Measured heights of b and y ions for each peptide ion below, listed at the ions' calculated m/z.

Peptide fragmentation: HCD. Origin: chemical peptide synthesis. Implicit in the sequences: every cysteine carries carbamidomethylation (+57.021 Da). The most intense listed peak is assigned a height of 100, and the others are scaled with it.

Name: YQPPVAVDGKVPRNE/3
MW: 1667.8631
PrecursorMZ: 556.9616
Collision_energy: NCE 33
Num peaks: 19
148.0604 6 y1
258.1323 1 y4^2
292.1292 20 b2
400.2247 5 y7^2
457.7382 3 y8^2
507.2724 2 y9^2
515.2573 20 y4
542.7909 5 y10^2
592.3251 3 y11^2
614.3256 7 y5
640.8515 26 y12^2
689.3779 100 y13^2
742.4206 1 y6
799.4421 14 y7
914.4690 14 y8
1013.5374 5 y9
1084.5746 6 y10
1183.6429 3 y11
1280.6957 2 y12

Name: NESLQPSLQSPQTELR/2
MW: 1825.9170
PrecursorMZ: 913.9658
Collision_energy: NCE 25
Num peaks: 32
175.1190 2 y1
244.0928 16 b2
288.2030 2 y2
331.1248 10 b3
417.2456 1 y3
444.2089 8 b4
518.2933 1 y4
536.2933 1 y9^2
572.2675 22 b5
628.3357 10 y11^2
646.3519 1 y5
669.3203 1 b6
692.3650 6 y12^2
743.4046 10 y6
748.9070 1 y13^2
756.3522 1 b7
792.4230 2 y14^2
830.4366 13 y7
856.9443 1 y15^2
869.4363 2 b8
958.4952 9 y8
997.4949 3 b9
1071.5793 4 y9
1084.5270 2 b10
1158.6113 3 y10
1255.6641 100 y11
1309.6383 1 b12
1383.7227 12 y12
1496.8068 2 y13
1539.7285 1 b14
1583.8387 1 y14
1652.8126 1 b15

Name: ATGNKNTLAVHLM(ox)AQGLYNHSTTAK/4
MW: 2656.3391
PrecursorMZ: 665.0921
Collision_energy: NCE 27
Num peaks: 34
147.1128 73 y1
173.0921 18 b2
218.1499 17 y2
322.6718 26 y6^2
379.6932 24 y7^2
400.7167 15 b8^2
461.2249 41 y8^2
507.2773 65 y5
541.9472 21 b16^3
554.2989 55 b11^2
563.2789 47 y15^3
596.3017 24 y16^3
619.9807 15 y17^3
644.3362 59 y6
645.8255 34 y12^2
657.6754 14 y18^3
687.3420 21 b7
719.3432 41 y13^2
729.3723 35 y20^3
758.3792 84 y7
775.8852 70 y14^2
783.9065 15 b15^2
810.0849 23 y22^3
812.4172 92 b16^2
814.0728 41 b23^3
829.0920 46 y23^3
837.7518 17 b24^3
844.4147 94 y15^2
868.9592 100 b17^2
871.4632 29 b9
921.4424 39 y8
929.4674 19 y17^2
970.5316 42 b10
1007.5124 27 b19^2

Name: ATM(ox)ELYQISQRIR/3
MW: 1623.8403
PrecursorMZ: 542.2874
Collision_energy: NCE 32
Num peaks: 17
173.0921 11 b2
175.1190 5 y1
286.6850 1 y4^2
288.2030 2 y2
320.1275 2 b3
330.2010 3 y5^2
386.7430 5 y6^2
449.1701 2 b4
450.7723 10 y7^2
532.3040 50 y8^2
562.2542 1 b5
588.8460 45 y9^2
653.3673 100 y10^2
659.3947 2 y5
726.8850 54 y11^2
772.4788 1 y6
777.4089 5 y12^2

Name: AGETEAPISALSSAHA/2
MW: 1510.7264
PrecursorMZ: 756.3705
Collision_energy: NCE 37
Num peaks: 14
129.0659 32 b2
227.1139 100 y2
258.1085 48 b3
298.1510 23 y3
359.1561 18 b4
385.1830 30 y4
472.2150 33 y5
477.2562 7 y10^2
488.1987 14 b5
559.2358 63 b6
743.3682 54 y8
856.4523 15 y9
953.5051 99 y10
1024.5422 27 y11

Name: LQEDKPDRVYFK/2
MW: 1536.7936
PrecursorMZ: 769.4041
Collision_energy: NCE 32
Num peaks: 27
147.1128 19 y1
242.1499 60 b2
294.1812 25 y2
371.1925 16 b3
457.2445 10 y3
486.2195 14 b4
491.7513 3 b8^2
526.7980 16 y8^2
541.2855 2 b9^2
556.3130 4 y4
584.3115 9 y9^2
614.3144 5 b5
622.8171 11 b10^2
648.8328 20 y10^2
696.3513 16 b11^2
712.4141 20 y5
712.8621 20 y11^2
826.3941 7 b7
827.4410 6 y6
924.4938 100 y7
982.4952 6 b8
1052.5887 45 y8
1081.5636 7 b9
1167.6157 24 y9
1244.6270 18 b10
1296.6583 44 y10
1391.6954 8 b11

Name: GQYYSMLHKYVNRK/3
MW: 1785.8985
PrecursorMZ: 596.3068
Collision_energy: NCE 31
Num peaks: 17
147.1128 16 y1
186.0873 43 b2
349.1506 6 b3
404.2454 4 y6^2
417.2568 2 y3
472.7749 10 y7^2
516.3253 4 y4
529.3169 5 y8^2
594.8372 9 y9^2
638.3531 41 y10^2
679.3886 17 y5
719.8848 64 y11^2
801.4165 100 y12^2
807.4835 9 y6
944.5425 9 y7
1057.6265 3 y8
1275.6991 2 y10

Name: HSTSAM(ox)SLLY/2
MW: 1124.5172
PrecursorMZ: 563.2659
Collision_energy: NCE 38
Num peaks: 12
182.0812 61 y1
225.0982 13 b2
295.1652 28 y2
316.1288 49 b6^2
326.1459 3 b3
359.6449 10 b7^2
413.1779 10 b4
484.2150 75 b5
631.2504 54 b6
718.2825 100 b7
831.3665 27 b8
944.4506 5 b9

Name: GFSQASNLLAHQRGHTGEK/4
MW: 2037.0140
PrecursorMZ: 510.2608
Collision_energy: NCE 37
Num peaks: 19
147.1128 58 y1
205.0972 47 b2
292.1292 11 b3
333.1768 32 y3
434.2245 49 y4
456.7359 10 y8^2
525.2654 62 y9^2
560.7839 85 y10^2
571.2834 17 y5
617.3260 100 y11^2
628.3049 9 y6
673.8680 34 y12^2
730.8895 27 y13^2
774.4055 61 y14^2
784.4060 15 y7
809.9241 76 y15^2
912.4646 19 y8
1049.5236 27 y9
1120.5607 26 y10

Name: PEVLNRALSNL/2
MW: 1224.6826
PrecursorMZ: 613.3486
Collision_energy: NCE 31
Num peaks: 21
132.1019 4 y1
227.1026 100 b2
246.1448 10 y2
326.1711 38 b3
333.1768 6 y3
355.2032 5 b6^2
390.7218 11 b7^2
439.2551 4 b4
447.2638 12 b8^2
490.7798 11 b9^2
547.8013 9 b10^2
673.3992 8 y6
709.3992 9 b6
780.4363 12 b7
787.4421 42 y7
893.5203 27 b8
900.5261 67 y8
980.5524 18 b9
999.5945 95 y9
1094.5953 9 b10
1128.6372 48 y10